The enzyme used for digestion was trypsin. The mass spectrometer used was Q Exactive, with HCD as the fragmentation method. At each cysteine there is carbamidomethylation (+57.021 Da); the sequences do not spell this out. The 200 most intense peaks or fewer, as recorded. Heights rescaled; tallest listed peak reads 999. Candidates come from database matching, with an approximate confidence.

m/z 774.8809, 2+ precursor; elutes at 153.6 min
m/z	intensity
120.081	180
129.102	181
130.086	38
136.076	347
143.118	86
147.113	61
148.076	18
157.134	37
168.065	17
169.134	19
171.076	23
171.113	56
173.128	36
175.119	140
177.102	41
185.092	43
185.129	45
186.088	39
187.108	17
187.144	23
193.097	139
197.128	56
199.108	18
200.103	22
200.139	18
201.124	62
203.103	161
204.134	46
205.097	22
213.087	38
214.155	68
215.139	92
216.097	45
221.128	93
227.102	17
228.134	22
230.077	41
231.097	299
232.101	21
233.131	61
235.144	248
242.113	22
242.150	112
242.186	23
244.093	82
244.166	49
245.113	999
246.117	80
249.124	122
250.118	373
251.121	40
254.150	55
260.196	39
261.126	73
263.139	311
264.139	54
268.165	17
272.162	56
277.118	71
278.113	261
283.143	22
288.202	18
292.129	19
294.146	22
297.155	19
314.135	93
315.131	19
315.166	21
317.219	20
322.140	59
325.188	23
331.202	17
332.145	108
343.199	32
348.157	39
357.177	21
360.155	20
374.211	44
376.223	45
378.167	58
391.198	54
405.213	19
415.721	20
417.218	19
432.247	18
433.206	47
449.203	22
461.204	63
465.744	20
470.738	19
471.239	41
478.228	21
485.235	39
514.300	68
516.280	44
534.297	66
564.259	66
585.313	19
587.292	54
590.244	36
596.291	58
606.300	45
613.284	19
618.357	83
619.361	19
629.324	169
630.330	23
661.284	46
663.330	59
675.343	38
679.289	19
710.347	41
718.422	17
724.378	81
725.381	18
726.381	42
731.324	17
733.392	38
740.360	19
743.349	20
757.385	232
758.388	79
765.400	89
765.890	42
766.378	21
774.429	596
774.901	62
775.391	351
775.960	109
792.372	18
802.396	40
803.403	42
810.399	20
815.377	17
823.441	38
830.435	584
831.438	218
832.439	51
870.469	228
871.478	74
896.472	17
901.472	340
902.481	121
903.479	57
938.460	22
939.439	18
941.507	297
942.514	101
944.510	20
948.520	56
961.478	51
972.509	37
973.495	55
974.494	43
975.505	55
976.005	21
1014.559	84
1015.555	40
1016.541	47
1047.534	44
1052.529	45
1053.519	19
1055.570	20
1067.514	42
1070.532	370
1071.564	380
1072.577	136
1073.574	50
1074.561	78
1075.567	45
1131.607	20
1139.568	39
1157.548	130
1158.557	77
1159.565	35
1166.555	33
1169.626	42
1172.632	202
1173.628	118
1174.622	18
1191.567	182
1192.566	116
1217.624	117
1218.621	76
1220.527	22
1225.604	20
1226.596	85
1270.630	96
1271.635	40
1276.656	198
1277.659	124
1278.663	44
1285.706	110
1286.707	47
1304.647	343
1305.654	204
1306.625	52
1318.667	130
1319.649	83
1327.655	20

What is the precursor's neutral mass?
The neutral mass is 1547.747 Da, from (m/z − 1.00728) × 2.

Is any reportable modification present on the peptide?
Nope.

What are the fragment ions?
- 120.081: imm. F
- 203.103: a2
- 213.087: b2-H2O
- 227.102: y2-H2O
- 231.097: b2
- 232.101: b2 13C
- 245.113: y2
- 246.117: y2 13C
- 314.135: b3-H2O
- 332.145: b3
- 348.157: internal FEA
- 357.177: internal LQD
- 360.155: internal ETF-H2O
- 378.167: internal ETF
- 449.203: internal TFEA
- 461.204: b4-H2O
- 514.300: y4
- 590.244: b5-H2O
- 596.291: b10++
- 629.324: y5
- 630.330: y5 13C
- 661.284: b6-H2O
- 679.289: b6
- 740.360: y6-NH3
- 757.385: y6
- 758.388: y6 13C
- 766.378: parent-NH3++
- 792.372: b7
- 870.469: y7
- 871.478: y7 13C
- 941.507: y8
- 942.514: y8 13C
- 1052.529: y9-H2O
- 1053.519: y9-NH3
- 1191.567: b10
- 1192.566: b10 13C
- 1217.624: y10
- 1218.621: y10 13C
- 1276.656: a11
- 1277.659: a11 13C
- 1278.663: a11 13C2
- 1304.647: b11
- 1305.654: b11 13C
- 1318.667: y11

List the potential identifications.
{"TETFEALQDRIPE": "99%"}

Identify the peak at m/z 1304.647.
m/z 1304.647, ion b11, the first 11 residues (TETFEALQDRI), charge 1+.